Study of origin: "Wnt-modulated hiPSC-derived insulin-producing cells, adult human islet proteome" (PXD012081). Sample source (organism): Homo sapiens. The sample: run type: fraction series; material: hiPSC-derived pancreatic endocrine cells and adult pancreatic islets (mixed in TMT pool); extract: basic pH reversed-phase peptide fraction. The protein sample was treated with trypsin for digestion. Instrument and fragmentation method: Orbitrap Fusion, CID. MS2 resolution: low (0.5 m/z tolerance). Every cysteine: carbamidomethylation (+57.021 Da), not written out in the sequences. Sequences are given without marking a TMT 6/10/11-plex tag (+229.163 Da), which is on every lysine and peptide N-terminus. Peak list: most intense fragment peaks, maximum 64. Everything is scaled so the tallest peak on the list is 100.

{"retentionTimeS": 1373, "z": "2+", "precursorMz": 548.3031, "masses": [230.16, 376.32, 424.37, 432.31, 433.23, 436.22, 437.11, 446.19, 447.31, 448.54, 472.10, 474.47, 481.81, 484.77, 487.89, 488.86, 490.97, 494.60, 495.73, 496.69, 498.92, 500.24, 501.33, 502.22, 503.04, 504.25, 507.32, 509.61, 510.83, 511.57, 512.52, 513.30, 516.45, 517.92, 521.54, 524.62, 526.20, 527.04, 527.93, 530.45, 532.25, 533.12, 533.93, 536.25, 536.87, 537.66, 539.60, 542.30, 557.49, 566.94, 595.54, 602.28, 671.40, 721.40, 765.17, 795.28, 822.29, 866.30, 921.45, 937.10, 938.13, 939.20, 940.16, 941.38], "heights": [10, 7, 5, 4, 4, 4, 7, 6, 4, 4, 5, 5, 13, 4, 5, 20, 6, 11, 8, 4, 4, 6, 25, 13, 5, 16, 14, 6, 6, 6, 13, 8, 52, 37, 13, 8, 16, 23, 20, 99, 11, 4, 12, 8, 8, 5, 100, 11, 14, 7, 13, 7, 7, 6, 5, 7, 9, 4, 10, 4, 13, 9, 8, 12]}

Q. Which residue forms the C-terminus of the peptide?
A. R, that is, arginine.

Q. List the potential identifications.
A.
1) AAETYGVR: secure

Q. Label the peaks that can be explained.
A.
539.60,prec-H2O++
501.33,b(3)
595.54,y(5)
494.60,y(4)
921.45,b(7)